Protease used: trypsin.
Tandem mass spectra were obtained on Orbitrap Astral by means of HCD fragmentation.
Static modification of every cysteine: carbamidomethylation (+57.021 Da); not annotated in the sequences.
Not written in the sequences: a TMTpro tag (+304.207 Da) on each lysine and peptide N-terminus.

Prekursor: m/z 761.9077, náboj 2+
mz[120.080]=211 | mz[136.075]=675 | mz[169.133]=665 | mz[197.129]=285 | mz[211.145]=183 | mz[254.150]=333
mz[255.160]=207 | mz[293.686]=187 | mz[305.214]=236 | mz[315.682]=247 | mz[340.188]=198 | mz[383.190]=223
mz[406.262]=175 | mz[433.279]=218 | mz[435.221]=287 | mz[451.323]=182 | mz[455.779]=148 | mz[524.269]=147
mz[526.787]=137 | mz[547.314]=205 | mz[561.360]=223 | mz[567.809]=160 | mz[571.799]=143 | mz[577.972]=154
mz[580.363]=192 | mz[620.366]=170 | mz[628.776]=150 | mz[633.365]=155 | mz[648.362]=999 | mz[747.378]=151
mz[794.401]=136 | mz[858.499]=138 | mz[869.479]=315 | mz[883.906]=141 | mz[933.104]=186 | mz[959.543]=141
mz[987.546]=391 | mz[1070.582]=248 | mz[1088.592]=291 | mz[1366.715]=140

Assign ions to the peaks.
435.221 y4, 433.279 b1, 547.314 b2, 648.362 b3, 858.499 b5, 987.546 b6, 1088.592 b7, 1070.582 b7-H2O, 620.366 a3, 959.543 a6, 254.150 int PVG, 340.188 int PLE, 136.075 Imm-Y, 305.214 whole tag

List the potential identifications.
QNTPLETPVGY - 99%